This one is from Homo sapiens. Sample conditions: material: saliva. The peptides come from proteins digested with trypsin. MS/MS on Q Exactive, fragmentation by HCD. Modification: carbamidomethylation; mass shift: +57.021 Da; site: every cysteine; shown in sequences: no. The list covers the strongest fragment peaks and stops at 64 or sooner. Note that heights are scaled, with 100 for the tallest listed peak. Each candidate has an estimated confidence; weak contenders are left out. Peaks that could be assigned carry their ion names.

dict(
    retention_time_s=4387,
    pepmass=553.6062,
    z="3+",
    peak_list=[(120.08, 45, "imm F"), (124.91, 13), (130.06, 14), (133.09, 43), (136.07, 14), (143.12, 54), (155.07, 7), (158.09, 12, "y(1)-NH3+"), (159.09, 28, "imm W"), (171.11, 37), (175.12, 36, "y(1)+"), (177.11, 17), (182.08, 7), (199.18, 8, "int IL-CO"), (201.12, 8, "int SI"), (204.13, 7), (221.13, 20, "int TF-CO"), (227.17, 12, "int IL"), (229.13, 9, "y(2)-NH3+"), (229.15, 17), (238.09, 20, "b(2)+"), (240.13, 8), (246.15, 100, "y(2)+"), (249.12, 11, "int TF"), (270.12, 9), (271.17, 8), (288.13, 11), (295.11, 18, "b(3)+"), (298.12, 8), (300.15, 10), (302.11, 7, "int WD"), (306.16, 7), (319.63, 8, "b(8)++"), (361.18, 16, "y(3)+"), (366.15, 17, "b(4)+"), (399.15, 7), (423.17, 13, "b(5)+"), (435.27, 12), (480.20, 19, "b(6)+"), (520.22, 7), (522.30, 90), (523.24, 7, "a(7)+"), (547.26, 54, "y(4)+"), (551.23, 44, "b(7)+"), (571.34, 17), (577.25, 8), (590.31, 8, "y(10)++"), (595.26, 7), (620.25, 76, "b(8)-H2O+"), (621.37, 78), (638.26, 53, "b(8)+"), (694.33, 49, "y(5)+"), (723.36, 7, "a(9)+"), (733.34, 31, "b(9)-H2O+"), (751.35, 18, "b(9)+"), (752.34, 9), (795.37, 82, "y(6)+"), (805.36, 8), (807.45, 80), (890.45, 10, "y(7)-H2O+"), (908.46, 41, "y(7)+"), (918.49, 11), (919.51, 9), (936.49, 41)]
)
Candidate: [Carbamyl]-GHGAGGASILTFWDAR, 90%
Elemental formula: C73H107N23O22 | Monoisotopic mass: 1657.7961 Da | Bond coverage: 14 of 15 | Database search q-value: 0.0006